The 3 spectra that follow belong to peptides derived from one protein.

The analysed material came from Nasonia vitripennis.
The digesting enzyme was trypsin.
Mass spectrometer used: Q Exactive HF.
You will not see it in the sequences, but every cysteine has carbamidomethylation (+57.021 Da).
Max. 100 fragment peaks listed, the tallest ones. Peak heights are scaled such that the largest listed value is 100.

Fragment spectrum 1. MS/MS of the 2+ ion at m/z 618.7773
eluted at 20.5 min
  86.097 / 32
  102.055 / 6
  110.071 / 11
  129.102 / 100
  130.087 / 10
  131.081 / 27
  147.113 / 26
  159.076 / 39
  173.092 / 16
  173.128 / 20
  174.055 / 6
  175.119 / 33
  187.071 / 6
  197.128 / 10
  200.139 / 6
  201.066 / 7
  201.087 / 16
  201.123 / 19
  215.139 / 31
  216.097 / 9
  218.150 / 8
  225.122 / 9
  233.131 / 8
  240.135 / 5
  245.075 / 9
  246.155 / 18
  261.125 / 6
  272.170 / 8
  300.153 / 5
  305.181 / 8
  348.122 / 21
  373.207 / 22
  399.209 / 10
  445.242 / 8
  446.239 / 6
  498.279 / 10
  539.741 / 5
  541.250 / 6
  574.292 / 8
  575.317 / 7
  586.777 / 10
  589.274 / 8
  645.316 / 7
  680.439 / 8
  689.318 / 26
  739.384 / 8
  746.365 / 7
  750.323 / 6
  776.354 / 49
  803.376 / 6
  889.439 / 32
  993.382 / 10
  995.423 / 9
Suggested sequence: AEM[+15.9949]LSDQAEAR 99%
Peak identities:
- 86.10: L/I immonium
- 102.06: E immonium
- 173.09: a2
- 175.12: y1
- 201.09: b2
- 246.16: y2
- 348.12: b3
- 446.24: y4
- 574.29: y5
- 586.78: precursor-CH4SO(2+)
- 689.32: y6
- 776.35: y7
- 889.44: y8

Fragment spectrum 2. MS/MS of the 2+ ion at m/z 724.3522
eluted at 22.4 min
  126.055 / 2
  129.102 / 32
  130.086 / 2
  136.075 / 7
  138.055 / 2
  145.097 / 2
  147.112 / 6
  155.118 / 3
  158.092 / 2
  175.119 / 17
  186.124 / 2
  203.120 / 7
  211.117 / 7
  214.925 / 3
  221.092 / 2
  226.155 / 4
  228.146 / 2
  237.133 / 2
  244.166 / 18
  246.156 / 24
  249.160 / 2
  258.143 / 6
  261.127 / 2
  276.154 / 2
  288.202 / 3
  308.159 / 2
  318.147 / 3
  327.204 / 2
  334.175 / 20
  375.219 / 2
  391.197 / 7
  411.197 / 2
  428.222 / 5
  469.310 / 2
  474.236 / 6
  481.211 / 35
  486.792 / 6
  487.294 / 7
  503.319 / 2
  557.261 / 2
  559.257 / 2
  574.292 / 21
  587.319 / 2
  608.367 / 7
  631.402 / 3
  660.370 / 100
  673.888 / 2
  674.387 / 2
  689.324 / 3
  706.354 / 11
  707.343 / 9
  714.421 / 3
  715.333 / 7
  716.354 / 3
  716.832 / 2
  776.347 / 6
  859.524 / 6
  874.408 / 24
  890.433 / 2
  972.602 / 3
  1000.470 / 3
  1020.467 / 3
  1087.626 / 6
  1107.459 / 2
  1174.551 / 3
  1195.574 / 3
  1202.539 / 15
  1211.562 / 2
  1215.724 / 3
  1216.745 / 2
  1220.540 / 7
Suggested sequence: ARAEMLSDQAEAR 99%
Peak identities:
- 158.09: y1-NH3
- 175.12: y1
- 211.12: b2-NH3
- 228.15: b2
- 246.16: y2
- 411.20: b4-NH3
- 428.22: b4
- 557.26: y5-NH3
- 559.26: b5
- 574.29: y5
- 689.32: y6
- 715.33: precursor-H2O(2+)
- 776.35: y7
- 874.41: b8
- 1020.47: y9
- 1174.55: a11
- 1202.54: b11
- 1220.54: y11

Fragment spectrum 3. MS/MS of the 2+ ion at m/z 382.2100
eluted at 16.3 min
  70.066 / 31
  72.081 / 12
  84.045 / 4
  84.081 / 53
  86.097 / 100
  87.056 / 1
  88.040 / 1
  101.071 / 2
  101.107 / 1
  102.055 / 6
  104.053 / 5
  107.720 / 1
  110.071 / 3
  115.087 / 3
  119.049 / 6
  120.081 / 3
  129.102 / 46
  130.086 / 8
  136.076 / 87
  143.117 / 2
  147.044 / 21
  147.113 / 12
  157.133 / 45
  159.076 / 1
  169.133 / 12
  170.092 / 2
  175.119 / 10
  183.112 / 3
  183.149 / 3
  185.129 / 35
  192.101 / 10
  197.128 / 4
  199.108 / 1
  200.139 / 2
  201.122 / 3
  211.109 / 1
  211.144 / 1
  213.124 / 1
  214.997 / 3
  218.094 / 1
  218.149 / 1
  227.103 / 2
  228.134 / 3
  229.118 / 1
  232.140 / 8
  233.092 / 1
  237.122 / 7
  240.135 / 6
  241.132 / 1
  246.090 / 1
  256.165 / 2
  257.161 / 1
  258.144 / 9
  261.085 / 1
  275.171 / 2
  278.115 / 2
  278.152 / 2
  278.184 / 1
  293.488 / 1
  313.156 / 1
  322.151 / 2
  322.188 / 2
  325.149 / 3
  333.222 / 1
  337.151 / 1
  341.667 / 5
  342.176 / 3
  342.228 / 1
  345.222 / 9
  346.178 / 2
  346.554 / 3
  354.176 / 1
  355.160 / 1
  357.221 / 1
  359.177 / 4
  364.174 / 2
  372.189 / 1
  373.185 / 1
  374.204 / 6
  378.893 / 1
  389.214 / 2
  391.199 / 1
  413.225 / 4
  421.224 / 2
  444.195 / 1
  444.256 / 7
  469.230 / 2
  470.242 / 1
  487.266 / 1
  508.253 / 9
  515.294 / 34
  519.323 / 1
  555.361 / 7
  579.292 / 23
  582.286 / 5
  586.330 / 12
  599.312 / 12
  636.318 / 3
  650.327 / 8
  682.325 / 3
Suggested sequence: LAASVM[+15.9949]R 99%
Peak identities:
- 72.08: V immonium
- 86.10: L/I immonium
- 104.05: M immonium
- 157.13: a2
- 175.12: y1
- 185.13: b2
- 240.14: int(ASV-H2O)
- 256.17: b3
- 258.14: int(ASV)
- 322.15: y2
- 357.22: y3-CH4SO
- 421.22: y3
- 444.26: y4-CH4SO
- 508.25: y4
- 515.29: y5-CH4SO
- 579.29: y5
- 586.33: y6-CH4SO
- 650.33: y6

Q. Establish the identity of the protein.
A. Ribosomal protein L19 (100122206, A0A7M7QWL6).

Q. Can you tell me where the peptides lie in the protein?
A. LAASVMR (10-16), ARAEMLSDQAEAR (150-162), AEMLSDQAEAR (152-162).

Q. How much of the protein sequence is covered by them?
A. 10% of the sequence (20 out of 200 residues).